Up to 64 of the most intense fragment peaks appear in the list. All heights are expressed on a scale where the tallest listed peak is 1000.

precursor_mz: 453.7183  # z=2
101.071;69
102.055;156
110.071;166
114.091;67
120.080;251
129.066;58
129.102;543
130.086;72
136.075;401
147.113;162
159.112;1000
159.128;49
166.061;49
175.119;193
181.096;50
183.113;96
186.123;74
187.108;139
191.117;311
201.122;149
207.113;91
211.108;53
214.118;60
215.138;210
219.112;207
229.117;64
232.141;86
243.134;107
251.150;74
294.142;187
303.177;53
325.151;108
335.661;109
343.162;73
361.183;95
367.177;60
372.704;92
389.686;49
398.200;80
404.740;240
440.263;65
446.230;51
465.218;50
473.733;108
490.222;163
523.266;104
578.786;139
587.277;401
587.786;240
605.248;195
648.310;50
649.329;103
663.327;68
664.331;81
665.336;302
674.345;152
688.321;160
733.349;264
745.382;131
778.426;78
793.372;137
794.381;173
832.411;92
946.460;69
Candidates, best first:
* AFTPEGER: 0.99
Formula: C39H59N11O14
Calculated monoisotopic mass: 905.4243 Da
Precursor error: -2.5 ppm
Matched intensity: 23%
Backbone bonds with an ion: 5 of 7
Measured neutral mass: 905.422 Da
Peptide ends: one end was not made by the enzyme
What each peak is: y1 = 175.119, y3 = 361.183, y4 = 490.222, y5 = 587.277, y5²⁺ = 294.142, y6 = 688.321, b2 = 219.112, y6-H2O²⁺ = 335.661, a2 = 191.117, imm E = 102.055, imm F = 120.080

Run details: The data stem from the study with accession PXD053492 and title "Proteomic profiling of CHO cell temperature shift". The specimen is from Cricetulus griseus. Experimental condition: strain: CHO-K1 (monoclonal antibody producing); material: cells; medium: SFM-II; treatment: temperature shift to 31 °C. Protease: trypsin. Acquired on Orbitrap Eclipse with HCD.